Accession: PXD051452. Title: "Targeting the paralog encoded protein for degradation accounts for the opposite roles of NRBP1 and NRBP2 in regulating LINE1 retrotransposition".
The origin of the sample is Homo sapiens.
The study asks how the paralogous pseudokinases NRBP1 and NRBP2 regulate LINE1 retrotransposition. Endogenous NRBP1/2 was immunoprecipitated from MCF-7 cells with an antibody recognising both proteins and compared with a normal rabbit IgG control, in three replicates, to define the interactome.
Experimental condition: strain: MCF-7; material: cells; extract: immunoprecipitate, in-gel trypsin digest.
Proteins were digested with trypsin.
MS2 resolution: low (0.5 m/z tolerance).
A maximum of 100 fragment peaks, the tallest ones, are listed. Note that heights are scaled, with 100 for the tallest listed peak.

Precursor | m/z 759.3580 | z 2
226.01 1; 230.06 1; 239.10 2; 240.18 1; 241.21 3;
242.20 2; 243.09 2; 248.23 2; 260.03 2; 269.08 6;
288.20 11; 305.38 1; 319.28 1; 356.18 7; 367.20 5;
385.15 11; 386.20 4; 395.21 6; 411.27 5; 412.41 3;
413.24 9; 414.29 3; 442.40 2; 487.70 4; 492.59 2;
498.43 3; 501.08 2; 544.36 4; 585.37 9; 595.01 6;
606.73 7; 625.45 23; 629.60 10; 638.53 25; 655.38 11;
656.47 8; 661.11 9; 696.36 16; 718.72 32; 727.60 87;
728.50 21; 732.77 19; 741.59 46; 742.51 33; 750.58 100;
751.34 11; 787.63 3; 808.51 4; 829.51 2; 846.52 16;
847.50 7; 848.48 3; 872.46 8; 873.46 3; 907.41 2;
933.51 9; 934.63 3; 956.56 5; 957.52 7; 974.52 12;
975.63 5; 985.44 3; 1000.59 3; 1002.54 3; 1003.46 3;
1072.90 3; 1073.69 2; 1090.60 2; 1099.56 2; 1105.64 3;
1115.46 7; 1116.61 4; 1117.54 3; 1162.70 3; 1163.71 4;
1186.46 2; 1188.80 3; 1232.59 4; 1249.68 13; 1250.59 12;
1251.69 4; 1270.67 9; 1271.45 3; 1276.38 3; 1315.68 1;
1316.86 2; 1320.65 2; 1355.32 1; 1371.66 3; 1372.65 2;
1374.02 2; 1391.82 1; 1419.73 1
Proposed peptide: [+26.0157]-LESGMQNM[+15.9949]SIHTK, 85% or another sequence or form, 15%
Mods: an acetaldehyde adduct on the N-terminus and oxidation on M8 | Theoretical neutral mass: 1516.7014 Da | Precursor mass error: +0.0 ppm | Explained intensity: 38% | Bonds covered: 9 of 12 | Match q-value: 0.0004 | Taxon: Homo sapiens | Neutral mass: 1516.701 Da | Residues the ladder does not order: L1-E2, N7-M8, I10-H11
Marked peaks:
y2 248.23
y4 498.43
y5 585.37
y7 846.52
y8 974.52
y10 1162.70
y11 1249.68
y11++ 625.45
b3 356.18
b4 413.24
b5 544.36
b8 933.51
b11 1270.67
b12 1371.66
y7-NH3 829.51
y8-H2O 956.56
y8-NH3 957.52
y11-NH3 1232.59
b4-H2O 395.21
b6-NH3 655.38
b9-H2O 1002.54
a2 241.21
precursor-H2O++ 750.58
b4 iso1 414.29
y7 iso1 847.50
b8 iso1 934.63
y8 iso1 975.63
y11 iso1 1250.59
b12 iso1 1372.65